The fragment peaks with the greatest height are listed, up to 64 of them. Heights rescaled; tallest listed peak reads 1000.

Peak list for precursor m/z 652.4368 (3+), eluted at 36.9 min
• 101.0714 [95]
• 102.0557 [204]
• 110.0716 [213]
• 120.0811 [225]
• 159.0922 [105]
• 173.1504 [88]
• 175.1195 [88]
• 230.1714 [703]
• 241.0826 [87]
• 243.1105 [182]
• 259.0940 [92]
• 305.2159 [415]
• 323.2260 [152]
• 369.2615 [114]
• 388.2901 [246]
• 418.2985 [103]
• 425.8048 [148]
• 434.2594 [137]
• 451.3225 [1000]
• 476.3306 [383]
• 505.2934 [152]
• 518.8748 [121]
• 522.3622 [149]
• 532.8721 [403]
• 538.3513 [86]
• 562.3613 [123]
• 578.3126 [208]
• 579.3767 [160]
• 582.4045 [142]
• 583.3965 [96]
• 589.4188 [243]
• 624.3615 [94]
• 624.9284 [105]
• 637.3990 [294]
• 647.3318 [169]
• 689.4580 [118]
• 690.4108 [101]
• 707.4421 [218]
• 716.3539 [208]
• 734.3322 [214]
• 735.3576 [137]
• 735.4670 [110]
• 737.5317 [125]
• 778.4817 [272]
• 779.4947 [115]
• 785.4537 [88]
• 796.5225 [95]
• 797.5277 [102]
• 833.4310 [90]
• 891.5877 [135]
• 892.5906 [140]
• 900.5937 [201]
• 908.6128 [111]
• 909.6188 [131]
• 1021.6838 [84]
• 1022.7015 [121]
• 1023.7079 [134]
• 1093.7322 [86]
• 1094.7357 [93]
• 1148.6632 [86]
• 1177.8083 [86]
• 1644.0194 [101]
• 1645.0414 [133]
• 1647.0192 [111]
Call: [+304.2071]-K[+304.2071]LTLLAQQK[+304.2071], firm
Formula: C71[13C]21H162N16[15N]6O22 | Theoretical neutral mass: 1954.2761 Da | Precursor error: +6.4 ppm | Intensity explained: 35% | Bond coverage: 8 of 8 | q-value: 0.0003 | Organism: Mus musculus
Annotated peaks:
101.07,immonium Q
305.22,whole tag
369.26,b1^2+
425.80,b2^2+
451.32,y1
476.33,b3^2+
532.87,b4^2+
562.36,y2-NH3
579.38,y2
589.42,b5^2+
624.93,b6^2+
690.41,y3-NH3
707.44,y3
778.48,y4
1177.81,b5

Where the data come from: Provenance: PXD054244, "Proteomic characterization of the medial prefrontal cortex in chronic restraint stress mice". The sample material stems from Mus musculus. Experimental condition: material: medial prefrontal cortex. The protease here was trypsin. Instrument of acquisition: Orbitrap Fusion Lumos.